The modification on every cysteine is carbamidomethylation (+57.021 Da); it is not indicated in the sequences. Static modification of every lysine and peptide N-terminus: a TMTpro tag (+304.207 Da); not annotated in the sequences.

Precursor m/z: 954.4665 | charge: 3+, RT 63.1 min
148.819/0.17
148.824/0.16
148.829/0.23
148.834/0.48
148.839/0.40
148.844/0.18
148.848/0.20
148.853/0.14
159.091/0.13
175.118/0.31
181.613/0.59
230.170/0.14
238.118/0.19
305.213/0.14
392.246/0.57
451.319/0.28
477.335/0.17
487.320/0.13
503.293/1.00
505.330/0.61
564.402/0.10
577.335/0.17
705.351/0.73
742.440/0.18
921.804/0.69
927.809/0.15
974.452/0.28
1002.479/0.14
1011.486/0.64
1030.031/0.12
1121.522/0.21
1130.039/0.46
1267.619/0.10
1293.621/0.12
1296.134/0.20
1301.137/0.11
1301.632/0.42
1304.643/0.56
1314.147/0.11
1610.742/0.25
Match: SIPAS[Phospho]PASRPGSFTFPGDSDSLQR (fairly confident, 90%)
Modifications: phosphorylation on S5
Molecular formula: C115[13C]7H191N32[15N]2O43P
Explained intensity: 57%
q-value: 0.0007
Species: Homo sapiens
Specificity: one end was not made by the enzyme
Peak labels:
  175.118 y1
  503.293 y4
  705.351 y6
  974.452 y9
  1121.522 y10
  1610.742 y15
  1011.486 y19^2+
  392.246 b1
  505.330 b2
  1002.479 y19-H2O^2+
  1130.039 y22-H3PO4^2+
  487.320 b2-H2O
  742.440 b5-H3PO4
  577.335 b9-H3PO4^2+
  1030.031 b18-H3PO4^2+
  477.335 a2
  921.804 precursor-H3PO4^3+
  305.213 cleaved tag

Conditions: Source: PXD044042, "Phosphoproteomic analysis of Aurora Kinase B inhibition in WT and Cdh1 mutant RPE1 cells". Source organism: Homo sapiens. Urea lysis, reduction/alkylation, LysC/trypsin digestion, TMT16 labelling, pooling, Fe-NTA phosphopeptide enrichment, StageTip desalting; hrMS2 on Orbitrap Eclipse (flow-through fractionated by basic reverse phase for RTS-SPS-MS3). Experimental condition: strain: RPE1; material: cells; tmt mix: wild type and Cdh1 mutant, barasertib and untreated. Protease: trypsin. Recorded with HCD fragmentation (instrument: Orbitrap Eclipse).